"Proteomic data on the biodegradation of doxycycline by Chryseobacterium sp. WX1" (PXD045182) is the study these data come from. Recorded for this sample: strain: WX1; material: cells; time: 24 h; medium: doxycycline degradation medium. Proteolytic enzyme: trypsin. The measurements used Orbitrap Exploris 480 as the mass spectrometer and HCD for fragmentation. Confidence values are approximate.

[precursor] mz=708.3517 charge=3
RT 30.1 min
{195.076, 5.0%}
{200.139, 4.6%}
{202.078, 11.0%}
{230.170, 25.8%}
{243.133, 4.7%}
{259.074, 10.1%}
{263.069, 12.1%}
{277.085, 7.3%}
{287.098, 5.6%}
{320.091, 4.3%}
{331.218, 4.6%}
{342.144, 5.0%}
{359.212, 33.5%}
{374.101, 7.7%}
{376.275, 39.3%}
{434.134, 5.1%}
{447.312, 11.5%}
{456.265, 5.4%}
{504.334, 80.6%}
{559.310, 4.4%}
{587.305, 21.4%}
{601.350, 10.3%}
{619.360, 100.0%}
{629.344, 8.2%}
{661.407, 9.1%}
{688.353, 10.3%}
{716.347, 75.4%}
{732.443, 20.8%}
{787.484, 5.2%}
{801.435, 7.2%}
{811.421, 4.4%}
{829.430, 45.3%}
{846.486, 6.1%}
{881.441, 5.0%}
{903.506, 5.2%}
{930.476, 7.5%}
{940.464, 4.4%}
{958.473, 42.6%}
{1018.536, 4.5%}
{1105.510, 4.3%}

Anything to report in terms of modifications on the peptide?
The answer is yes: a TMT 6/10/11-plex tag on the N-terminus, oxidation on M7 and a TMT 6/10/11-plex tag on K15.

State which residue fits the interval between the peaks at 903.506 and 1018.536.
The two peaks differ by 115.030; this matches aspartate (D), residue mass 115.027.

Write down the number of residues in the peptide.
It contains 15 residues.

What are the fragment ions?
230.17 [tag ion]; 243.13 [internal-EL]; 259.07 [internal-EM[Oxidation]-18]; 263.07 [internal-M[Oxidation]D]; 277.09 [internal-EM[Oxidation]]; 287.10 [internal-DGN]; 320.09 [internal-M[Oxidation]DG]; 331.22 [a1]; 359.21 [b1]; 376.28 [y1]; 434.13 [internal-M[Oxidation]DGN]; 447.31 [y2]; 456.27 [b2]; 504.33 [y3]; 559.31 [a3]; 587.31 [b3]; 601.35 [y4-18]; 619.36 [y4]; 688.35 [a4]; 716.35 [b4]; 732.44 [y5]; 801.44 [a5]; 811.42 [b5-18]; 829.43 [b5]; 846.49 [y6]; 903.51 [y7]; 930.48 [a6]; 940.46 [b6-18]; 958.47 [b6]; 1018.54 [y8]; 1105.51 [b7]

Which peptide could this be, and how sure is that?
1) [TMT6plex]-EPMELEM[Oxidation]DGNIDGAK[TMT6plex] (0.99)

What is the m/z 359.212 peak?
Peak m/z 359.212 -> b1: the first residue (E), charge 1+.

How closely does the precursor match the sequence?
Error +0.2 ppm vs. calculated m/z 708.3515.